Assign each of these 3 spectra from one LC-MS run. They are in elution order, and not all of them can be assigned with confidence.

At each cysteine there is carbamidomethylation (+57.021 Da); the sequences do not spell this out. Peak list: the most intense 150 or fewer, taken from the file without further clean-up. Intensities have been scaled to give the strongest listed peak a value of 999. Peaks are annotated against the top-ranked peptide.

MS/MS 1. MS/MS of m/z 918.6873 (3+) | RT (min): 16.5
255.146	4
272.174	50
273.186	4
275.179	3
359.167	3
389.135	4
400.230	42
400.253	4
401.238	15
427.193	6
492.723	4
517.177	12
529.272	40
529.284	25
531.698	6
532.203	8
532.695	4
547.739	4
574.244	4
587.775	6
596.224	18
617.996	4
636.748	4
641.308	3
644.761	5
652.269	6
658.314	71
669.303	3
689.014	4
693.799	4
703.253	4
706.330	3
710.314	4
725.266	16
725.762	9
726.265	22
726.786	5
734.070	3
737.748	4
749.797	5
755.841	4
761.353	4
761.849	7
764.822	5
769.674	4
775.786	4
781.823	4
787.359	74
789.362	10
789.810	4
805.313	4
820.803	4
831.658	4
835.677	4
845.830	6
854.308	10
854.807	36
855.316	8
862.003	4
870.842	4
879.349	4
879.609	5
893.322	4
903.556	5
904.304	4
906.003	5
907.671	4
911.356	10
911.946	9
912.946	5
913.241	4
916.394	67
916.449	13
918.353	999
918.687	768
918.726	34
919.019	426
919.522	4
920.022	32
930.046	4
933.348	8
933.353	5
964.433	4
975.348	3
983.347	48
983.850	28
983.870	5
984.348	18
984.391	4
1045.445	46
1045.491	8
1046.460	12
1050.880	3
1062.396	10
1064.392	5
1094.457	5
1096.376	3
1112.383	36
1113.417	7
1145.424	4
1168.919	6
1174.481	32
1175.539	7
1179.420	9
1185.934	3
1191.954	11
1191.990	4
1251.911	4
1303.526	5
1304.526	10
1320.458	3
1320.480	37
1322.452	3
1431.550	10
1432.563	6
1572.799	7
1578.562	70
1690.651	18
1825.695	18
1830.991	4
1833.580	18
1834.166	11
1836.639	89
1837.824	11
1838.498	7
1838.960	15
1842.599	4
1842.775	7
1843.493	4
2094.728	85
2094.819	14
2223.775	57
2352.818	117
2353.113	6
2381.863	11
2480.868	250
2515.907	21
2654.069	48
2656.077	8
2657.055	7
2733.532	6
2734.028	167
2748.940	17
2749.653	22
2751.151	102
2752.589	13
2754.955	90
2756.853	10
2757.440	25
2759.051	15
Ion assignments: no assignments
Proposed peptide: not identified

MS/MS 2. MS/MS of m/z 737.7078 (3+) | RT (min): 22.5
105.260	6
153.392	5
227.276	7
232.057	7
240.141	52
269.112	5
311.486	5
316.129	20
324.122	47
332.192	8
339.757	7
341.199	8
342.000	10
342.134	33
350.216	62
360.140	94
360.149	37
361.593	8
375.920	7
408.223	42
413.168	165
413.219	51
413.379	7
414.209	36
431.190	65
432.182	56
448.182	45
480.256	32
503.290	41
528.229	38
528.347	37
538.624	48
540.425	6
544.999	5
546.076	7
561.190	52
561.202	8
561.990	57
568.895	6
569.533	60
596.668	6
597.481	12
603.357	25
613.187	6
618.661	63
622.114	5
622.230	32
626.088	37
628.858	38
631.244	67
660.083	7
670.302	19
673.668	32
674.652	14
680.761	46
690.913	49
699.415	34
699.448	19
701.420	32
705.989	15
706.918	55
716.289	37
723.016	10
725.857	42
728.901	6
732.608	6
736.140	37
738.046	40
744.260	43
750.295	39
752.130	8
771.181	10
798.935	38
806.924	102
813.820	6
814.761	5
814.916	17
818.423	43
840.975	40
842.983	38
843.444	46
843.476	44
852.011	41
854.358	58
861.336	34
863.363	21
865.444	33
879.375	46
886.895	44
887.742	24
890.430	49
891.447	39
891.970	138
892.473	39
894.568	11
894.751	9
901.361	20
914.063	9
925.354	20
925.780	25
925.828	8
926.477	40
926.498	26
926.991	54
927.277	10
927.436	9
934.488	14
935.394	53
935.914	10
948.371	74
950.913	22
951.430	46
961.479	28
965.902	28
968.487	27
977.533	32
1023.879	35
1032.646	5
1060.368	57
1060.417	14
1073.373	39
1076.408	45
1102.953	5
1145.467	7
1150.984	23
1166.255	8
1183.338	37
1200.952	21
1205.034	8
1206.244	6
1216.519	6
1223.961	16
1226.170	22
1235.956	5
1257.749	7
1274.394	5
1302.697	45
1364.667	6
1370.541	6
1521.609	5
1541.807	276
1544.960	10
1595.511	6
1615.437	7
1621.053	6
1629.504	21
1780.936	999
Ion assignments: no assignments
Proposed peptide: unassigned

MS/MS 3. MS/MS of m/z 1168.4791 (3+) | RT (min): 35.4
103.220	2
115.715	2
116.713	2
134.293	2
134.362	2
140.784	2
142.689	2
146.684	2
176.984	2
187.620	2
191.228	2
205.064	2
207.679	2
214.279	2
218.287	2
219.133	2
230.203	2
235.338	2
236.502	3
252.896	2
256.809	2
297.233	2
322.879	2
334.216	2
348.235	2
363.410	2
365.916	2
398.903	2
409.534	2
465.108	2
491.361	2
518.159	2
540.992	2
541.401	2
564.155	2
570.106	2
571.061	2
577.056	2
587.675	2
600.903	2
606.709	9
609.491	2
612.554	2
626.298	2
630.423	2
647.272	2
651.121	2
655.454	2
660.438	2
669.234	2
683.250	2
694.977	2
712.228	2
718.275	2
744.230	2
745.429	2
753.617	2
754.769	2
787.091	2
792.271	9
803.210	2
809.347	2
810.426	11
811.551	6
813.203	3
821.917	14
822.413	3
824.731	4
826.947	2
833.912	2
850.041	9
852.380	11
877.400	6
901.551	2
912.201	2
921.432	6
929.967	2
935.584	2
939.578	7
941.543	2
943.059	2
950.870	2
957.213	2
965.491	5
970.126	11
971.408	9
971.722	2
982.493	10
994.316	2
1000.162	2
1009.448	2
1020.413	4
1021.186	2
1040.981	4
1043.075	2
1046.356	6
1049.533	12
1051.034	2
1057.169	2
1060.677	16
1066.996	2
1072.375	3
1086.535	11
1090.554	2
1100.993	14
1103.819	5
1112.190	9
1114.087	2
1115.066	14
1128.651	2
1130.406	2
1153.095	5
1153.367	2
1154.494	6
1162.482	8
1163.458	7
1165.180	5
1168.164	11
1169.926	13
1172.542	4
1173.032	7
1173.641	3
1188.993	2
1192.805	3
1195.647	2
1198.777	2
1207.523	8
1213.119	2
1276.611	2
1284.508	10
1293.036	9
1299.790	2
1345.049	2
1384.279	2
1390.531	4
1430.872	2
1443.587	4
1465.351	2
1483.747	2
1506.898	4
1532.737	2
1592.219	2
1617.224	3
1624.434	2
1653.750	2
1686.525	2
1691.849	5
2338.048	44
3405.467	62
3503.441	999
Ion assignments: no assignments
Proposed peptide: no confident match

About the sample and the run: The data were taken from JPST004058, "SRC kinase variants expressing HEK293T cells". Sample source (organism): Homo sapiens. The sample: strain: HEK293T; material: cell lysate; extract: TiO2 phosphopeptide enrichment. Digestion of the proteins employed trypsin.